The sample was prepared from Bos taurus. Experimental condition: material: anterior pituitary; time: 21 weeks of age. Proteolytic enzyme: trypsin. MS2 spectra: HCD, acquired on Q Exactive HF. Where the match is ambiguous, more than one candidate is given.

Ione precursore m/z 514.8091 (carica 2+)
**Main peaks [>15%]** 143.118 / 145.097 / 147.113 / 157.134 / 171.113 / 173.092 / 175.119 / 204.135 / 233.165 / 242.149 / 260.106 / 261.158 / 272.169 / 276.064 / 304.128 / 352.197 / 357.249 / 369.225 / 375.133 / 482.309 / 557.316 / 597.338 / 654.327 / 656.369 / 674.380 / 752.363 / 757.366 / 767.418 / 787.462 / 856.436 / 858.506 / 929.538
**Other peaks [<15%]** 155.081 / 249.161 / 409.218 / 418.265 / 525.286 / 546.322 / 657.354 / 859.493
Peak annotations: 147.11 (y1), 204.14 (y2), 418.27 (y4), 546.32 (y5), 674.38 (y6), 787.46 (y7), 858.51 (y8), 929.54 (y9), 171.11 (b2), 242.15 (b3), 656.37 (y6-H2O), 657.35 (y6-NH3), 143.12 (a2)
Best hit: VAAIQQTLGK, almost certain, 99%
Calculated monoisotopic mass: 1027.6026 Da; Bonds covered: 8 of 9; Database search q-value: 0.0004; From protein: Superkiller complex protein 3 (SKIC3, A0A3Q1M8Y4); Position in protein: 847-856; Residues the ladder does not order: T7-L8
Further peaks fit a co-eluting peptide: TAVC(cam)DIPPR [z=2] - 173.09 (b2), 175.12 (y1), 272.17 (y2), 369.23 (y3), 482.31 (y4), 597.34 (y5), 757.37 (y6), 856.44 (y7)